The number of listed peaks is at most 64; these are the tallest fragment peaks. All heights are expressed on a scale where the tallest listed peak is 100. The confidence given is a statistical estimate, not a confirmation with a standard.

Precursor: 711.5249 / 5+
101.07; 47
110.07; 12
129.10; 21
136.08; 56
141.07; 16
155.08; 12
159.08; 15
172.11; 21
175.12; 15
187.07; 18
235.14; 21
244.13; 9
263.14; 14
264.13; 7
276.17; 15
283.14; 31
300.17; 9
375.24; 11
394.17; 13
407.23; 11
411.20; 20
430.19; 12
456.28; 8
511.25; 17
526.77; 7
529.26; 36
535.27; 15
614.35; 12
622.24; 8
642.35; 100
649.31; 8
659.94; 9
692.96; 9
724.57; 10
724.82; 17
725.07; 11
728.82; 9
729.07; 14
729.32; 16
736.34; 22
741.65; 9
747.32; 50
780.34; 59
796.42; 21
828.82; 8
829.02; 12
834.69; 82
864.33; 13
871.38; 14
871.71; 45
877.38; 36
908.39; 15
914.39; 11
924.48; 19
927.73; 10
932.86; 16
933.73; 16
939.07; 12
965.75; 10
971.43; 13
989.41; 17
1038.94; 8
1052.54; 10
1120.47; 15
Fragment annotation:
imm Q: 101.07
imm H: 110.07
imm Y: 136.08
int. PG: 155.08
a2: 159.08
y1: 175.12
b2: 187.07
int. YV-CO: 235.14
int. DK: 244.13
int. YV: 263.14
y2: 276.17
int. PGQ: 283.14
y3: 375.24
int. PGQQ: 411.20
b4: 430.19
int. DKVL: 456.28
b5-H2O: 511.25
b10^2+: 526.77
b5: 529.26
y4: 535.27
a6: 614.35
y17^3+: 622.24
b6: 642.35
y5: 649.31
y18^3+: 659.94
y19^3+: 692.96
y6: 736.34
y20^3+: 747.32
y21^3+: 780.34
b8: 796.42
y15^2+: 828.82
y22^3+: 834.69
y16^2+: 864.33
y23^3+: 877.38
y8: 908.39
b9: 924.48
y17^2+: 932.86
y25^3+: 939.07
y26^3+: 971.43
y18^2+: 989.41
y19^2+: 1038.94
b10: 1052.54
y20^2+: 1120.47
Peptide candidates:
* ADDKVLPGQQYVYVLHANEPSPGEGDSNC(cam)VTR and a calcium ion in place of two protons (+37.947 Da), position not fixed by the fragments (0.90)
Protein match: Ceruloplasmin (Cp, Q61147)
Organism: Mus musculus
Neutral mass: 3552.588 Da

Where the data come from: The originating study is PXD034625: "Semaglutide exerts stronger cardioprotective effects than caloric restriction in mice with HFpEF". The material is from Mus musculus. Sample conditions: material: blood plasma. Digestion: trypsin. Fragmentation used: HCD.